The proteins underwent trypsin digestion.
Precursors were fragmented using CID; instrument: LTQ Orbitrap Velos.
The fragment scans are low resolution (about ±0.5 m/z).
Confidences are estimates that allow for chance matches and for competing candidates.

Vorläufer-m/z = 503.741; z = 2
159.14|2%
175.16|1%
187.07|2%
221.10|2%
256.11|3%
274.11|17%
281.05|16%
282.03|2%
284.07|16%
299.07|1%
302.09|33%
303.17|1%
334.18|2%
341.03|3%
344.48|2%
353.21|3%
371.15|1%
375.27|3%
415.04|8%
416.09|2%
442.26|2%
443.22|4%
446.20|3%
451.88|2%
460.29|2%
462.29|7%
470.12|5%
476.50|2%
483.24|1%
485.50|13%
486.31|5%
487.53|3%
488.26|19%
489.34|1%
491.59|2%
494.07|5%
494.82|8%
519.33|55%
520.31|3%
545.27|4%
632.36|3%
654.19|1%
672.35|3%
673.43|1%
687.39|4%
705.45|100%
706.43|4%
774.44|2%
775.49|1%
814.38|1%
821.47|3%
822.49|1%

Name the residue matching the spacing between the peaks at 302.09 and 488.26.
A gap of 186.17 fits tryptophan (W), residue mass 186.08.

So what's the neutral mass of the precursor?
Evaluating 2 × (m/z − 1.00728) gives 1005.467 Da.

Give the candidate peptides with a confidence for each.
DWWGSTVR
Est. probability: 0.99

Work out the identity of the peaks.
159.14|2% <n/a>
175.16|1% <y1+>
187.07|2% <n/a>
221.10|2% <n/a>
256.11|3% <y2-H2O+>
274.11|17% <a2+>
281.05|16% <n/a>
282.03|2% <n/a>
284.07|16% <b2-H2O+>
299.07|1% <n/a>
302.09|33% <b2+>
303.17|1% <n/a>
334.18|2% <n/a>
341.03|3% <n/a>
344.48|2% <n/a>
353.21|3% <y6++>
371.15|1% <n/a>
375.27|3% <y3+>
415.04|8% <n/a>
416.09|2% <n/a>
442.26|2% <n/a>
443.22|4% <n/a>
446.20|3% <n/a>
451.88|2% <n/a>
460.29|2% <a3+>
462.29|7% <y4+>
470.12|5% <b3-H2O+>
476.50|2% <n/a>
483.24|1% <n/a>
485.50|13% <n/a>
486.31|5% <n/a>
487.53|3% <n/a>
488.26|19% <b3+>
489.34|1% <b3+ 13C>
491.59|2% <n/a>
494.07|5% <n/a>
494.82|8% <prec-H2O++>
519.33|55% <y5+>
520.31|3% <y5+ 13C>
545.27|4% <b4+>
632.36|3% <b5+>
654.19|1% <n/a>
672.35|3% <n/a>
673.43|1% <n/a>
687.39|4% <y6-H2O+>
705.45|100% <y6+>
706.43|4% <y6+ 13C>
774.44|2% <n/a>
775.49|1% <n/a>
814.38|1% <n/a>
821.47|3% <n/a>
822.49|1% <n/a>

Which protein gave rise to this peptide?
EF-hand domain family member D2 (EFHD2, A0A8D1V3I1), residues 258 to 265 (other genes whose proteins hold it: 2).

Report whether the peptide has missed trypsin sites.
Count: 0.